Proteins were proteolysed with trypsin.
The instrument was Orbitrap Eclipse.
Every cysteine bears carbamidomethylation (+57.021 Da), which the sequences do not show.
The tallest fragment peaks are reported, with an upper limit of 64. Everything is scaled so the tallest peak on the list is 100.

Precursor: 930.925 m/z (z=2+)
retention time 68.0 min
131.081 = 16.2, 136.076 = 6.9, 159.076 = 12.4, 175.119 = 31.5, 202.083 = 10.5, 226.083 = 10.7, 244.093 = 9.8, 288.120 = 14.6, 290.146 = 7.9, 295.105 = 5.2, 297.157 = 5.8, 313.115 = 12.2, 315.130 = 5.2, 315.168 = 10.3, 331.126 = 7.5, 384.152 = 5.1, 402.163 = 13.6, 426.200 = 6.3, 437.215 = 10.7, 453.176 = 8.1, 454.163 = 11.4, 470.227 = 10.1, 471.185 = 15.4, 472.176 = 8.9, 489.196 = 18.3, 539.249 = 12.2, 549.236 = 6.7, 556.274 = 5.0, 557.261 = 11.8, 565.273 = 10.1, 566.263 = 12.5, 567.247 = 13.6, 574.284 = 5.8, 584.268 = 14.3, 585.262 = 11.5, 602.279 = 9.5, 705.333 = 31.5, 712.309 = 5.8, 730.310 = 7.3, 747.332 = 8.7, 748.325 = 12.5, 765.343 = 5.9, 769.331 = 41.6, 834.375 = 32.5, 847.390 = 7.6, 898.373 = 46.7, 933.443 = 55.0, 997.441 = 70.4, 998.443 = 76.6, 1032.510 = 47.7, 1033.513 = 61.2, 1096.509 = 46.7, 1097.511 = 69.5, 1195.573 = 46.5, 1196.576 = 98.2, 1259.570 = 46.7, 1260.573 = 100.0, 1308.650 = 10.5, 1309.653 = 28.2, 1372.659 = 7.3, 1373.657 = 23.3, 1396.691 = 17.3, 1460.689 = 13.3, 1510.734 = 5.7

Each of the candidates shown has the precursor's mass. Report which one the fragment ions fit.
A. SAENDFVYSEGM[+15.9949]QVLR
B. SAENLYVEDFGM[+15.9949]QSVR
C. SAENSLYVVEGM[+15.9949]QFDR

SAENSLYVVEGM[+15.9949]QFDR, option C. How many b and y ions match? 4 for A, 4 for B and 17 for C.

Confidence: high, 99%
Identified fragments: 175.119: y1; 290.146: y2; 437.215: y3; 565.273: y4; 712.309: y5; 769.331: y6; 898.373: y7; 997.441: y8; 1096.509: y9; 1259.570: y10; 1372.659: y11; 159.076: b2; 288.120: b3; 402.163: b4; 489.196: b5; 602.279: b6; 765.343: b7; 705.333: y6-CH4SO; 834.375: y7-CH4SO; 933.443: y8-CH4SO; 1032.510: y9-CH4SO; 1195.573: y10-CH4SO; 384.152: b4-H2O; 471.185: b5-H2O; 584.268: b6-H2O; 747.332: b7-H2O; 847.390: b8-NH3; 131.081: a2; 574.284: a6; 297.157: internal-NSL-H2O; 313.115: internal-ENS-H2O; 315.130: internal-AEN; 315.168: internal-NSL; 331.126: internal-ENS; 136.076: Y immonium; 998.443: y8 13C; 1033.513: y9-CH4SO 13C